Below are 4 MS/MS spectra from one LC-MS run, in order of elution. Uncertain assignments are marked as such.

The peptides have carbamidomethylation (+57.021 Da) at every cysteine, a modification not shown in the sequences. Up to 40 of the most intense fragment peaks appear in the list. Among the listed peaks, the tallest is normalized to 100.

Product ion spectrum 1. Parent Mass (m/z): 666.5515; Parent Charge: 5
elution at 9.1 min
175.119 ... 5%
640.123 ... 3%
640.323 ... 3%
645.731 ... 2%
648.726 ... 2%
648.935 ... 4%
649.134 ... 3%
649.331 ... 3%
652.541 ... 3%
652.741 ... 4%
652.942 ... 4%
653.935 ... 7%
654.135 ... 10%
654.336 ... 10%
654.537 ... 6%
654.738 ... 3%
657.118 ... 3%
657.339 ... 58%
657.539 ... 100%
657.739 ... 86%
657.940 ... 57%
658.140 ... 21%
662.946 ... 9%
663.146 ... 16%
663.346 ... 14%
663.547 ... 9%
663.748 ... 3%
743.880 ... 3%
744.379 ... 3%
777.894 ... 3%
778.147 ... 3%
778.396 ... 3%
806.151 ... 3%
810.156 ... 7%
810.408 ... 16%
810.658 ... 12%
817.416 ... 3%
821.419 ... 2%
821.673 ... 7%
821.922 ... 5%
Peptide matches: no reliable match

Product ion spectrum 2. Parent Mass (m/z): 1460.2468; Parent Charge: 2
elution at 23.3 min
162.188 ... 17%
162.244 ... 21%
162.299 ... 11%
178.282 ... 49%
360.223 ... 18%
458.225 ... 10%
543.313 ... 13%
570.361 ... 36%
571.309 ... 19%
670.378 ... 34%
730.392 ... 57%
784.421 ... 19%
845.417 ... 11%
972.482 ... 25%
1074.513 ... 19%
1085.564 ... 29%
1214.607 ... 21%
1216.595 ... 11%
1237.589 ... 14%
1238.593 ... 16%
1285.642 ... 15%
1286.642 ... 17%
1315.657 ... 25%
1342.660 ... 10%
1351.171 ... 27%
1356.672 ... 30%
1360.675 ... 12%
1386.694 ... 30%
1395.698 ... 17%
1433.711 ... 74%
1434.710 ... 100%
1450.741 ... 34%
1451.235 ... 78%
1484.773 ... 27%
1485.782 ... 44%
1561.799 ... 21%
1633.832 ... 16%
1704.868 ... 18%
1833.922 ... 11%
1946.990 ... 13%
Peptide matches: {"SAAPGGGSVAAAVAALGAALASMVGQMTYGRR": "60%"}
Peak annotations: 1356.672 = y12 | 1450.741 = b19 | 1451.235 = parent-H2O^2+

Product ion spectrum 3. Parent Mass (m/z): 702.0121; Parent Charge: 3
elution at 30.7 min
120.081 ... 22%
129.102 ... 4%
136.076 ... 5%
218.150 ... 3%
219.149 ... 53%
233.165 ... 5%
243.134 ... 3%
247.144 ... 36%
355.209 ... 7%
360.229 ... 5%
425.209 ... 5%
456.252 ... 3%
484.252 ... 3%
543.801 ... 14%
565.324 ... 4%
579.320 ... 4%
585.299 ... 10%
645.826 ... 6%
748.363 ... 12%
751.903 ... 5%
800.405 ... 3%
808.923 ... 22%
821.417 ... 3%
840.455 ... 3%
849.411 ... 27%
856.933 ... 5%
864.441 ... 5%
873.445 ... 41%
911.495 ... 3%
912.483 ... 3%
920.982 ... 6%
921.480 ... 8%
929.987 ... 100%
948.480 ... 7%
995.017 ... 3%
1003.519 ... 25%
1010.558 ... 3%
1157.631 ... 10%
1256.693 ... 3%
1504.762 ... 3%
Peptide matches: {"DFLEEAPISASTGEVQASPR": "35%", "SAEESPSGTLEATEKEPVNK selected as M+1": "10%"}
Peak annotations (top candidate): 120.081 = immonium F | 800.405 = y16^2+ | 921.480 = y18^2+ | 995.017 = y19^2+
Another precursor seems to contribute: VFLENVIRDAVTYTEHAK, charge 3, m/z 702.37; its peaks: 218.150 = y2 | 247.144 = b2 | 355.209 = y3 | 360.229 = b3 | 484.252 = y4 | 585.299 = y5 | 748.363 = y6 | 849.411 = y7 | 948.480 = y8 | 1157.631 = b10 | 1256.693 = b11

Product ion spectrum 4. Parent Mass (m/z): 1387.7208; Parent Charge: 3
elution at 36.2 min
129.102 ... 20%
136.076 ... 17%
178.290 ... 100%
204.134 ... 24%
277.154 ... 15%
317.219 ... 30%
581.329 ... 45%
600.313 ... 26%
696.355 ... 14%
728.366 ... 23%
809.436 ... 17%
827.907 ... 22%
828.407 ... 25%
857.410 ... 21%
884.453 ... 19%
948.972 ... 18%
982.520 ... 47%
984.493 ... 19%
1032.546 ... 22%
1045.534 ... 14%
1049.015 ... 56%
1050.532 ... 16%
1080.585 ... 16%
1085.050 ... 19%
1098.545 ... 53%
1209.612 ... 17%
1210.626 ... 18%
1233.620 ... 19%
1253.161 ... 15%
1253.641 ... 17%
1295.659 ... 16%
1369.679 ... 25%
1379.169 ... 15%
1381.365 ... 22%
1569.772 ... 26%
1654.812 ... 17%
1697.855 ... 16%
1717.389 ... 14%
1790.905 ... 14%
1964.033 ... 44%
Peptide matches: no reliable match

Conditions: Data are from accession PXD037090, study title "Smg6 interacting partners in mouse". This one is from Mus musculus. Sample conditions: material: chromatoid body from testis; genotype: Smg6 germ-cell conditional knockout (Ngn3-Cre); extract: DDX4 immunoprecipitation (chromatoid body isolation). Digestion enzyme: trypsin. Fragmentation was carried out by HCD, with LTQ Orbitrap Elite as the instrument.